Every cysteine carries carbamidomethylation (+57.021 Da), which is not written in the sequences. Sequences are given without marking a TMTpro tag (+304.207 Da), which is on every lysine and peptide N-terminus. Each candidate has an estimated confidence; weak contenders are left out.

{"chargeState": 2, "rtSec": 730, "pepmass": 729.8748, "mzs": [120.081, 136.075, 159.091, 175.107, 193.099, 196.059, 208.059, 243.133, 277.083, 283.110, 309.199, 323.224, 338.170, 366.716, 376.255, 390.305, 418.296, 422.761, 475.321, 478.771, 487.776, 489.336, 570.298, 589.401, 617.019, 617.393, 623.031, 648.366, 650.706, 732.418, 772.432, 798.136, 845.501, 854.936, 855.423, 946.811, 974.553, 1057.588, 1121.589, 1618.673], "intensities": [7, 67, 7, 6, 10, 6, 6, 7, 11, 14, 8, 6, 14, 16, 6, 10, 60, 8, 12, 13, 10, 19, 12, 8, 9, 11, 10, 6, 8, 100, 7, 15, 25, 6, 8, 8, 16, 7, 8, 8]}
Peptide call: IAQDLEM(+15.99)YGV
Assignment confidence: very high, 99%
Competing matches: none close
Formula: C58[13C]7H104N12[15N]2O21S
Precursor error: -3.2 ppm
Matched intensity: 62%
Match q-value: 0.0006
Measured neutral mass: 1457.735 Da
Termini: one end was not made by the enzyme
Ions assigned:
Y immonium	136.075
y_2	175.107
internal-LE	243.133
internal-EM(+15.99)	277.083
y_3	338.170
a_1	390.305
b_1	418.296
b_2	489.336
a_3	589.401
b_3	617.393
b_4	732.418
b_5	845.501
b_6	974.553
b_7-64	1057.588
b_7	1121.589

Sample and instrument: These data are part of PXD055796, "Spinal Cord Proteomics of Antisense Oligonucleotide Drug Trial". This sample is of Homo sapiens origin. Recorded for this sample: run type: fraction series; material: spinal cord tissue; extract: high-pH reversed-phase peptide fraction; fraction: 56. The digest was prepared with trypsin. Instrument = Orbitrap Astral; fragmentation = HCD.